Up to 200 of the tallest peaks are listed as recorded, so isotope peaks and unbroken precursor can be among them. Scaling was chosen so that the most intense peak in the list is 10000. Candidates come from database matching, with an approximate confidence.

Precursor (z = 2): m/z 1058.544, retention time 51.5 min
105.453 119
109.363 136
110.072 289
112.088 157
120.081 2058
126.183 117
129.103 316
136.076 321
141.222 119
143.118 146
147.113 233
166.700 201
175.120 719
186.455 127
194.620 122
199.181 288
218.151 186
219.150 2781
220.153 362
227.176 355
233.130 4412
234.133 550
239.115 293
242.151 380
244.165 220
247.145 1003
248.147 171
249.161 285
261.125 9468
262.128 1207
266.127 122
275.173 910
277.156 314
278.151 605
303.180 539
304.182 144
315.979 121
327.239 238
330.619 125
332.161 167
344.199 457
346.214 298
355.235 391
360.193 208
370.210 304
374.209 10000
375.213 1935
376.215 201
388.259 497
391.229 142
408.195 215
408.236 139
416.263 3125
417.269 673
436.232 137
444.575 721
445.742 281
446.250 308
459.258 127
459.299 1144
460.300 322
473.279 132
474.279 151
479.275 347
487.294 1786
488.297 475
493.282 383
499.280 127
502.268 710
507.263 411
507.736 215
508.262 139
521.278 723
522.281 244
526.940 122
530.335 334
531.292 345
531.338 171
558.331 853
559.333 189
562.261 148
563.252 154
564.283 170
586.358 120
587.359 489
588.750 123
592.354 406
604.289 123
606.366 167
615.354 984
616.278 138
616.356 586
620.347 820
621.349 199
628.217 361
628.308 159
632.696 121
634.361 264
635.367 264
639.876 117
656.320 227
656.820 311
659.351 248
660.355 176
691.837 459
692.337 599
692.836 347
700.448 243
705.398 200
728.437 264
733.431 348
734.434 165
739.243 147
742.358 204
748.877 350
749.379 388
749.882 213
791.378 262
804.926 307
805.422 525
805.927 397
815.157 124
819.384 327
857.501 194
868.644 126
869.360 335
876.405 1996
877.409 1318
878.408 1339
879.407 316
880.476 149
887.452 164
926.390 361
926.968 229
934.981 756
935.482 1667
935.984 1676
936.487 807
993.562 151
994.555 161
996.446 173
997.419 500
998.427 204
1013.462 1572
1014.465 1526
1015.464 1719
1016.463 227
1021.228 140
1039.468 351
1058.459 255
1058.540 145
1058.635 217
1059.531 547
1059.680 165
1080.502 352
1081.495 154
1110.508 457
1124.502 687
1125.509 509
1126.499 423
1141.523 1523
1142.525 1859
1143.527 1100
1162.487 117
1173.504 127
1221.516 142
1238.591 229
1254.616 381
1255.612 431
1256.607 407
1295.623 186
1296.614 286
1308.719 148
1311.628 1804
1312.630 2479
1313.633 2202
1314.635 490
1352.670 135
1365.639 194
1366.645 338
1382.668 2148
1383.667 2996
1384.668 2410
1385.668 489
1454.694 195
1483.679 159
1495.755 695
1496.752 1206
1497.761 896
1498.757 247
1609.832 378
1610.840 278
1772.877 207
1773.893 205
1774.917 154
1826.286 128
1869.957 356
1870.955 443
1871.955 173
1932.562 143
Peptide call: FVPYLIAGIQHGC[+57.0215]QDIGAR at M+1 [0.90]
Mods: carbamidomethylation on C13 | Intensity explained: 65% | Source protein: Inosine-5'-monophosphate dehydrogenase 1 (IMPDH1, P20839) | Residues whose order the peaks leave open: F1-V2
Ions assigned: 110.072 (H immonium), 112.088 (R-NH3 immonium), 120.081 (F immonium), 136.076 (Y immonium), 175.120 (y(1)), 219.150 (a(2)), 220.153 (a(2) 13C), 242.151 (int IAG), 247.145 (b(2)), 248.147 (b(2) 13C), 303.180 (y(3)), 304.182 (y(3) 13C), 344.199 (b(3)), 355.235 (int LIAG), 360.193 (int VPY), 370.210 (int AGIQ), 374.209 (int PYL), 375.213 (int PYL 13C), 376.215 (int PYL 13C2), 416.263 (y(4)), 417.269 (y(4) 13C), 436.232 (int GIQH), 473.279 (int VPYL), 487.294 (int PYLI), 488.297 (int PYLI 13C), 507.263 (b(4)), 508.262 (b(4) 13C), 531.292 (y(5)), 558.331 (int PYLIA), 559.333 (int PYLIA 13C), 562.261 (y(10)-H2O++), 592.354 (a(5)), 615.354 (int PYLIAG), 616.356 (int PYLIAG 13C), 620.347 (b(5)), 621.349 (b(5) 13C), 656.320 (y(12)++), 656.820 (y(12)++ 13C), 659.351 (y(6)), 660.355 (y(6) 13C), 691.837 (y(13)++), 692.337 (y(13)++ 13C), 692.836 (y(13)++ 13C2), 733.431 (b(6)), 734.434 (b(6) 13C), 804.926 (y(15)++), 805.422 (y(15)++ 13C), 805.927 (y(15)++ 13C2), 819.384 (y(7)), 876.405 (y(8)), 877.409 (y(8) 13C), 878.408 (y(8) 13C2), 879.407 (y(8) 13C3), 926.968 (b(17)-NH3++), 934.981 (y(17)++), 935.482 (b(17)++), 935.984 (b(17)++ 13C), 936.487 (b(17)++ 13C2), 996.446 (y(9)-NH3), 1013.462 (y(9)), 1014.465 (y(9) 13C), 1015.464 (y(9) 13C2), 1016.463 (y(9) 13C3), 1124.502 (y(10)-NH3), 1125.509 (y(10)-NH3 13C), 1141.523 (y(10)), 1142.525 (y(10) 13C), 1143.527 (y(10) 13C2), 1254.616 (y(11)), 1255.612 (y(11) 13C), 1256.607 (y(11) 13C2), 1311.628 (y(12)), 1312.630 (y(12) 13C), 1313.633 (y(12) 13C2), 1314.635 (y(12) 13C3), 1365.639 (y(13)-NH3), 1366.645 (y(13)-NH3 13C), 1382.668 (y(13)), 1383.667 (y(13) 13C), 1384.668 (y(13) 13C2), 1385.668 (y(13) 13C3), 1495.755 (y(14)), 1496.752 (y(14) 13C), 1497.761 (y(14) 13C2), 1498.757 (y(14) 13C3), 1869.957 (b(17)), 1870.955 (b(17) 13C), 1871.955 (b(17) 13C2)

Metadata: In terms of species, the sample is from Homo sapiens. Conditions of this sample: clinical group: histologically normal; time: adult; material: retina; extract: SDS-PAGE gel protein fractionation; method: gel fractionation, LTQ Orbitrap Velos; fraction: 13. Protease for the digest: trypsin. The technique used to fragment the peptides was HCD.